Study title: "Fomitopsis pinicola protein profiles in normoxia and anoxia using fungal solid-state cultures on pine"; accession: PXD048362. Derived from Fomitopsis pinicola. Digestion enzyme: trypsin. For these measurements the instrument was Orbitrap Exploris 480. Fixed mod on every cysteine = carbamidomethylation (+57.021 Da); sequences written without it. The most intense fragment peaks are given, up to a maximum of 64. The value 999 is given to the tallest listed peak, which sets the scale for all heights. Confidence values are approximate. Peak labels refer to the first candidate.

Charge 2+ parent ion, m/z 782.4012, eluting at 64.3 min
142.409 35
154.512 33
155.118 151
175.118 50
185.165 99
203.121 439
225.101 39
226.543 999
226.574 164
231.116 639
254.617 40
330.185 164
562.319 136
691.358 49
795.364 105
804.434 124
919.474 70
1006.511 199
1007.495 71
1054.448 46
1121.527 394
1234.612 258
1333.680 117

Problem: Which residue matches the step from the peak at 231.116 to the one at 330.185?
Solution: The step is 99.069; valine (V) has residue mass 99.068 and matches it.

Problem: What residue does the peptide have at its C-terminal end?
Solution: Lysine (K).

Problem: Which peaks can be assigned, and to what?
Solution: a2 (203.121) | b2 (231.116) | b3 (330.185) | y6 (562.319) | y7 (691.358) | y8 (804.434) | y9 (919.474) | y10 (1006.511) | y11 (1121.527) | y12 (1234.612) | y13 (1333.680)

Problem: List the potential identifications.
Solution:
#1 VMVIDSDLEGSTGLK	firm

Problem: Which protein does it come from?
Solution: Thiamin diphosphate-binding protein (DAEQUDRAFT_722338, A0A165TBQ1, Daedalea quercina), residues 346 to 360 (shared; other genes: 1).

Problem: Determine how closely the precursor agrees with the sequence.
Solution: The theoretical value, m/z 782.4004, yields a relative error of +1.1 ppm.

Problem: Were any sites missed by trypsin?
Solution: No missed cleavages.